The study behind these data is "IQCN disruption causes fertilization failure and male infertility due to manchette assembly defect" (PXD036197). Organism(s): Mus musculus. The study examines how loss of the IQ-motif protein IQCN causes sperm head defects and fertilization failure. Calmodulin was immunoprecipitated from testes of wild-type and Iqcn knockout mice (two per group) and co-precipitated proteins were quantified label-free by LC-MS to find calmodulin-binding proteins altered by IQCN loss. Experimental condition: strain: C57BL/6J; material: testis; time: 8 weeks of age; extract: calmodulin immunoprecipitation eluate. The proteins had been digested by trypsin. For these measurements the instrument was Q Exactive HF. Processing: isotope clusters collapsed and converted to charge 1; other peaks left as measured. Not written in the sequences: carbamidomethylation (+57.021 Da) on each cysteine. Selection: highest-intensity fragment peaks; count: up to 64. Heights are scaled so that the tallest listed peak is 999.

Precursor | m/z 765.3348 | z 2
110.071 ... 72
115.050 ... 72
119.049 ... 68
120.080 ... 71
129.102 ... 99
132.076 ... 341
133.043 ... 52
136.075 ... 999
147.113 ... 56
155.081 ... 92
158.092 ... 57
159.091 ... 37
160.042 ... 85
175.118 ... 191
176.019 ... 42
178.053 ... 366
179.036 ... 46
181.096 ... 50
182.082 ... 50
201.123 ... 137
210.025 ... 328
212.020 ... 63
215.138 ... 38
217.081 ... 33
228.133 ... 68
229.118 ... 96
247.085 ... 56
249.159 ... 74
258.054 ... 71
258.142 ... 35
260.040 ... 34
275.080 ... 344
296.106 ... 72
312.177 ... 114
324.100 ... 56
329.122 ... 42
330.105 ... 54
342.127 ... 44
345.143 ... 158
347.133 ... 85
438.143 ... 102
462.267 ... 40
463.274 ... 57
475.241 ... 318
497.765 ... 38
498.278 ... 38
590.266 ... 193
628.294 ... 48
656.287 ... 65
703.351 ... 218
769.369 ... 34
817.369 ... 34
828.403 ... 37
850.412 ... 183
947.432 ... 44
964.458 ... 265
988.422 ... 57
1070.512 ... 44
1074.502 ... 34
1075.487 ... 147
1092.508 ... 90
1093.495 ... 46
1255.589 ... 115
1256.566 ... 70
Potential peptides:
1. NCYQNFLDYHR: 0.99
Modifications: only the fixed ones; Molecular formula: C67H92N20O20S; Calculated monoisotopic mass: 1528.6517 Da; Error: +2.2 ppm; Intensity explained: 57%; Species: Mus musculus
Fragment matches: 110.071 = H immonium | 120.080 = F immonium | 133.043 = C(cam) immonium | 136.075 = Y immonium | 158.092 = y1-NH3 | 175.118 = y1 | 201.123 = int(LD-CO) | 229.118 = int(LD) | 247.085 = a2 | 258.054 = b2-NH3 | 275.080 = b2 | 296.106 = int(CY-CO) | 312.177 = y2 | 324.100 = int(CY) | 438.143 = b3 | 475.241 = y3 | 590.266 = y4 | 628.294 = y9^2 | 703.351 = y5 | 850.412 = y6 | 947.432 = y7-NH3 | 964.458 = y7 | 1074.502 = y8-H2O | 1075.487 = y8-NH3 | 1255.589 = y9